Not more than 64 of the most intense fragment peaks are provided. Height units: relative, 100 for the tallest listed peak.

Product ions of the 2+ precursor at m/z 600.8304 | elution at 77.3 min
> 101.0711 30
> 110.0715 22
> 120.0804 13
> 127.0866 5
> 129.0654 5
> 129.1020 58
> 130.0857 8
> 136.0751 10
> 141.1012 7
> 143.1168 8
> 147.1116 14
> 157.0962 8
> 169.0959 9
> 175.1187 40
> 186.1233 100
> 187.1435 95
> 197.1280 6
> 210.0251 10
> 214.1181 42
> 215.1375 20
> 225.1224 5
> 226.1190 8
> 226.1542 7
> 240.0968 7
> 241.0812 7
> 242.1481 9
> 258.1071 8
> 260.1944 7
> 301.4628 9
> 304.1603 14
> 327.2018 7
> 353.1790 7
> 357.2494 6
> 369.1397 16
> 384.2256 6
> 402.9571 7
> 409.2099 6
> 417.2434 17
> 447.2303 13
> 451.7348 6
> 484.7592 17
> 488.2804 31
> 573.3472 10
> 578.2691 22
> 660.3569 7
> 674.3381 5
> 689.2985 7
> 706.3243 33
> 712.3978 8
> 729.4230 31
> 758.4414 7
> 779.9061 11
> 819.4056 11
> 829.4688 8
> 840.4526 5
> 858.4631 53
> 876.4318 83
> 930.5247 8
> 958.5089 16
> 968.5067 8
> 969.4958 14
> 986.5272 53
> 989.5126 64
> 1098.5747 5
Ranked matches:
* TLQEQLALER	99%
Formula: C51H89N15O18 | Calculated mass: 1199.6510 Da | Precursor mass error: -4.0 ppm | Bonds covered: 7 of 9 | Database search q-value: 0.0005 | Neutral mass: 1199.646 Da
What each peak is: a2 = 187.14 | y7 = 858.46 | y8 = 986.53 | y1 = 175.12 | y6 = 729.42 | y4 = 488.28 | imm(Q) = 101.07 | b2 = 215.14 | y3 = 417.24 | y8-H2O++ = 484.76 | y2 = 304.16 | y8-NH3 = 969.50 | y8-H2O = 968.51 | y6-NH3 = 712.40 | b2-H2O = 197.13 | y7-H2O = 840.45
Probable co-eluting peptide: NVIGLQMGTNR (2+, m/z 601.82): b2 = 214.12 | b3 = 327.20 | b4 = 384.23 | y4 = 447.23 | y5 = 578.27 | y6 = 706.32 | y7 = 819.41 | y8 = 876.43 | y9 = 989.51

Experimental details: The sample analysed here came from Sus scrofa domesticus. Enzyme: trypsin. The fragmentation method was HCD, and the measurements were made on Q Exactive HF.